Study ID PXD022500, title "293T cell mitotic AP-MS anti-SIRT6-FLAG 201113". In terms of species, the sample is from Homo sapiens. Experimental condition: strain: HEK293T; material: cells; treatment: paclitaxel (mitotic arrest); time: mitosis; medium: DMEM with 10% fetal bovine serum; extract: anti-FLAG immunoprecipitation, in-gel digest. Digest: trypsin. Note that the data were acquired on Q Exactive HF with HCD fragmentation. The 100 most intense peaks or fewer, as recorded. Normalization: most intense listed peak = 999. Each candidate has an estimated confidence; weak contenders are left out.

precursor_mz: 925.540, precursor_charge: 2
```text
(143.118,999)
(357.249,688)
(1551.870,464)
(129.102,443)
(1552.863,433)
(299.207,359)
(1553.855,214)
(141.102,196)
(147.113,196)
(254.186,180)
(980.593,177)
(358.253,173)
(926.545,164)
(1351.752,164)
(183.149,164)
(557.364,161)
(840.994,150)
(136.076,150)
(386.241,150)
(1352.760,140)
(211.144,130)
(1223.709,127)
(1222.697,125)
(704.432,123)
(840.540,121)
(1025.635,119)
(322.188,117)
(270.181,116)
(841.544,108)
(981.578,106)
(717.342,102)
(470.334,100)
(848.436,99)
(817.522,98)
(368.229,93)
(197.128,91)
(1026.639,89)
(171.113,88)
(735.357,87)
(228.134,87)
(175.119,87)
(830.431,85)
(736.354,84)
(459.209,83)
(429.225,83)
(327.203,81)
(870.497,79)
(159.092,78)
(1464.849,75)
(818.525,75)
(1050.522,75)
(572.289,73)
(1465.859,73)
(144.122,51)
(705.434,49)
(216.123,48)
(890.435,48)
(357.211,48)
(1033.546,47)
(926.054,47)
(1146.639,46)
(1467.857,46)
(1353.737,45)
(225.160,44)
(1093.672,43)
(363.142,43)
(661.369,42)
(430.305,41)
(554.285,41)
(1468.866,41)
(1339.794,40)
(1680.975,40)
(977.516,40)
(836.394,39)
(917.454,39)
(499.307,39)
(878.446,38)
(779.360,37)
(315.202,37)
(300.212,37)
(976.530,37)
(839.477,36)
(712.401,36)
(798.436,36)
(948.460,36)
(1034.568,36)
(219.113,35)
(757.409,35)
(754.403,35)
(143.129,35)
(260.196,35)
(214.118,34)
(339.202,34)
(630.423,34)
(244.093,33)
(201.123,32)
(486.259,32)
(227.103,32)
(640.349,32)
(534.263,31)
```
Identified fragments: 147.113 is y1 +K | 260.196 is y2 +I | 357.249 is y3 +P | 470.334 is y4 +L | 557.364 is y5 +S | 704.432 is y6 +F | 817.522 is y7 +L | 980.593 is y8 +Y | 1093.672 is y9 +I | 1222.697 is y10 +E | 1351.752 is y11 +E | 1464.849 is y12 +L | 1551.870 is y13 +S | 171.113 is b1 +[Carbamidomethyl]-I | 299.207 is b2 +K | 386.241 is b3 +S | 757.409 is b6 +LEE | 870.497 is b7 +I | 1033.546 is b8 +Y | 1146.639 is b9 +L | 129.102 is y1-H2O | 368.229 is b3-H2O | 143.118 is a1 | 183.149 is internal LP-CO | 201.123 is internal SL | 211.144 is internal LP | 459.209 is internal SLEE | 136.076 is immonium Y | 144.122 is a1 isotope | 300.212 is b2 isotope | 358.253 is y3 isotope | 705.434 is y6 isotope | 818.525 is y7 isotope | 1223.709 is y10 isotope | 1352.760 is y11 isotope | 1465.859 is y12 isotope | 1552.863 is y13 isotope | 1553.855 is y13 2nd isotope
Best candidate: [Carbamidomethyl]-IKSLEEIYLFSLPIK (confidence 70%) or IK[Carbamidomethyl]SLEEIYLFSLPIK (confidence 15%)
Localization is not certain.
Protein match: Small ribosomal subunit protein uS5 (RPS2, P15880)
Organism: Homo sapiens
Precursor neutral mass: 1849.065 Da